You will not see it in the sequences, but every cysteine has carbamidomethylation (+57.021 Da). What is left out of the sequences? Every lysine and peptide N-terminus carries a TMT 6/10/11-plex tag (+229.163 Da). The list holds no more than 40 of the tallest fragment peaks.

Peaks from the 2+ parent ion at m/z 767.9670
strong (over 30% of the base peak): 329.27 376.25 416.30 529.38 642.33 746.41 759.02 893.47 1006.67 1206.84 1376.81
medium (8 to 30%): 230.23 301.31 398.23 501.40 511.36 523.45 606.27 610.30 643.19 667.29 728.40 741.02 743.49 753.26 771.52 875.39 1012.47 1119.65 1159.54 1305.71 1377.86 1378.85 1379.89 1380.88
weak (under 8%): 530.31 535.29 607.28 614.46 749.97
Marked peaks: 376.25 = y1+ +K; 523.45 = y2+ +F; 610.30 = y3+ +S; 667.29 = y4+ +G; 893.47 = y6+ +EP; 1006.67 = y7+ +I; 1119.65 = y8+ +I; 1206.84 = y9+ +S; 329.27 = b1+ +V; 416.30 = b2+ +S; 529.38 = b3+ +I; 642.33 = b4+ +I; 771.52 = b5+ +E; 1012.47 = b8+ +PGS; 1159.54 = b9+ +F; 875.39 = y6-H2O+; 398.23 = b2-H2O+; 511.36 = b3-H2O+; 301.31 = a1+; 501.40 = a3+; 614.46 = a4+; 743.49 = a5+; 759.02 = precursor-H2O++; 530.31 = b3+ M+1; 643.19 = b4+ M+1
Candidate: VSIIEPGSFK
Assignment confidence: firm, 99%
Explained intensity: 79%; Backbone bonds with an ion: 9 of 9; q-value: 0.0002; Source protein: 17-beta-hydroxysteroid dehydrogenase type 6 (Hsd17b6, Q9R092); Organism: Mus musculus; Order not shown by the fragments: none

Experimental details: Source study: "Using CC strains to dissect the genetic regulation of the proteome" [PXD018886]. This one is from Mus musculus. Recorded for this sample: material: liver; strain: Collaborative Cross inbred strains (mixed); mixed: 10 Collaborative Cross mice of both sexes plus pooled reference channel. The protein sample was treated with trypsin for digestion. Data were collected with CID fragmentation on Orbitrap Fusion Lumos. Fragment tolerance: 0.5 m/z.